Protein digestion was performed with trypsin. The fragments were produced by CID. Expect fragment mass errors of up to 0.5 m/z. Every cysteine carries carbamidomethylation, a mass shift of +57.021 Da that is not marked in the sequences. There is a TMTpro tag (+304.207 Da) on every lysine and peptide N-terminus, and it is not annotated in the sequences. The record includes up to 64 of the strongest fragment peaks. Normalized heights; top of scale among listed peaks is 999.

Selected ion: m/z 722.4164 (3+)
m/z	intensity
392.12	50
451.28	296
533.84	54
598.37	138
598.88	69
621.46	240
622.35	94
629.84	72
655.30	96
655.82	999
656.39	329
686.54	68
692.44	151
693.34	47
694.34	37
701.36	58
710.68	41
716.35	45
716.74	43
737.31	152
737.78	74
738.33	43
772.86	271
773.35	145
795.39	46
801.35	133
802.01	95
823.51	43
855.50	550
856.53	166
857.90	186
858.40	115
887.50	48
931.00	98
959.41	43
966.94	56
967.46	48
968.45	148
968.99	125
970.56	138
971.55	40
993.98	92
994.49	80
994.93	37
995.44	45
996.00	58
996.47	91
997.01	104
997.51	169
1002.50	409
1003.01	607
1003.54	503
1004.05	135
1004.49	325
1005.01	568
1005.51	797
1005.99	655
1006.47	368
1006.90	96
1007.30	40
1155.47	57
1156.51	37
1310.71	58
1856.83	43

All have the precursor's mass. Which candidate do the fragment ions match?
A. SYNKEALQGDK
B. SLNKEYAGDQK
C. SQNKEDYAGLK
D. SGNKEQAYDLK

Option C, SQNKEDYAGLK. Looking at matched b and y ions, we get 4 for A, 5 for B, 16 for C and 7 for D.

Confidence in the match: very strong, 99%
Annotation: 655.82 b6^2+ | 855.50 y5 | 451.28 y1 | 772.86 b8^2+ | 621.46 y3 | 857.90 b10^2+ | 856.53 y5 iso1 | 737.31 b7^2+ | 692.44 y4 | 970.56 y6 | 598.37 b5^2+ | 801.35 b9^2+ | 622.35 y3 iso1 | 1310.71 b6 | 533.84 b4^2+ | 392.12 b1 | 887.50 y10^2+ | 693.34 y4 iso1 | 716.35 p-18^3+ | 823.51 y9^2+ | 971.55 y6 iso1